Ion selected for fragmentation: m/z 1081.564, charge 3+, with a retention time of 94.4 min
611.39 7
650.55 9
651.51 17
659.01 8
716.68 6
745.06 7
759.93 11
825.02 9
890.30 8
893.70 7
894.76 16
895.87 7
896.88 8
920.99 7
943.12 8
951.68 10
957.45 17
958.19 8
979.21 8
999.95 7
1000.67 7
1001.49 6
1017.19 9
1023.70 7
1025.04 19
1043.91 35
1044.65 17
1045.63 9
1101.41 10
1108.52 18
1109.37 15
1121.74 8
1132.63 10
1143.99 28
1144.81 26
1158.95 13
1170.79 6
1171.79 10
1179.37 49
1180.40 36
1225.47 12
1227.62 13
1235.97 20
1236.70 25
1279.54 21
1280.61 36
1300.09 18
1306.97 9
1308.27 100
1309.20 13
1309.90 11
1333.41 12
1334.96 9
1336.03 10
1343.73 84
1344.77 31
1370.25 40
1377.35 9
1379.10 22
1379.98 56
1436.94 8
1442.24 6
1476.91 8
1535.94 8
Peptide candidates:
#1 SSAAGLAAGSLAAEGKDVVVTAPGERNAAEVFAR: fairly confident, 90%
Modified residues: none
Formula: C138H228N42O48
Theoretical neutral mass: 3241.6691 Da
Share of listed intensity explained: 22%
Backbone bonds with an ion: 10 of 33
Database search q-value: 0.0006
Protein match: tRNA(Met) cytidine acetyltransferase TmcA (tmcA, D4GW73)
Protein positions: 240-273
Species: Haloferax volcanii
Precursor neutral mass: 3241.670 Da
Labelled peaks:
y12++: 659.01
y14++: 745.06
y17++: 893.70
y20++: 1043.91
y21++: 1108.52
y22++: 1143.99
y23++: 1179.37
y24++: 1235.97
y25++: 1279.54
y28++: 1379.10
b12: 957.45
b8-H2O: 611.39

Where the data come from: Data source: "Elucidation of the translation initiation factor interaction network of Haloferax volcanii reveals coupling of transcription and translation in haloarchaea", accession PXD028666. Source organism: Haloferax volcanii. Sample details: material: cytoplasmic extract, nickel affinity eluate; extract: His6-tag co-affinity isolation, tryptic digest. The proteins were cleaved with trypsin. These are CID spectra acquired on LTQ Orbitrap Velos. Low-resolution MS/MS; allow 0.5 m/z on fragment masses.